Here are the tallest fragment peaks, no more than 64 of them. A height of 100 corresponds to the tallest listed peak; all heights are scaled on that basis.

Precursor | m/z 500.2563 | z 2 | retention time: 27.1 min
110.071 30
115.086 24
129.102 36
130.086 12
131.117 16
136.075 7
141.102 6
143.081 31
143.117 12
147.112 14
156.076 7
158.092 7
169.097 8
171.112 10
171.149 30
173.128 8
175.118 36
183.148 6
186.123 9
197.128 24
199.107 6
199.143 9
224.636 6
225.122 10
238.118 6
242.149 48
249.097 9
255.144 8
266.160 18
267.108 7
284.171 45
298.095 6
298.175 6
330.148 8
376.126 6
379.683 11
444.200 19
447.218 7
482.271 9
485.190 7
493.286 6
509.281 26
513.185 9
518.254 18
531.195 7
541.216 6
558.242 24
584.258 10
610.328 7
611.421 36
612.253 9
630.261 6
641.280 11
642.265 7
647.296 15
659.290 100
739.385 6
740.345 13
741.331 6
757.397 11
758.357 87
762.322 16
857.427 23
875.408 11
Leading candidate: AAVVTNC(cam)HK (confidence 0.99)
Calculated monoisotopic mass: 998.4967 Da
Mass error: +1.3 ppm
Share of listed intensity explained: 62%
Observed mass: 998.498 Da
Order not fixed by the main ion series: none
Explained peaks: 147.11 -> y1, 284.17 -> y2, 444.20 -> y3, 558.24 -> y4, 659.29 -> y5, 330.15 -> y5++, 758.36 -> y6, 379.68 -> y6++, 857.43 -> y7, 143.08 -> b2, 242.15 -> b3, 129.10 -> y1-H2O, 130.09 -> y1-NH3, 266.16 -> y2-H2O, 541.22 -> y4-NH3, 641.28 -> y5-H2O, 642.27 -> y5-NH3, 740.35 -> y6-H2O, 741.33 -> y6-NH3, 115.09 -> a2, 143.12 -> int AV-CO, 171.11 -> int AV, 171.15 -> int VV-CO, 199.14 -> int VV, 298.10 -> int C(cam)H, 376.13 -> int TNC(cam), 513.19 -> int TNC(cam)H, 110.07 -> imm. H

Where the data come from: The biological source of the sample is Homo sapiens. Sample conditions: clinical group: histologically normal; time: adult; material: heart; extract: SDS-PAGE gel protein fractionation; method: gel fractionation, LTQ Orbitrap Elite; fraction: 04. Fragmented using HCD.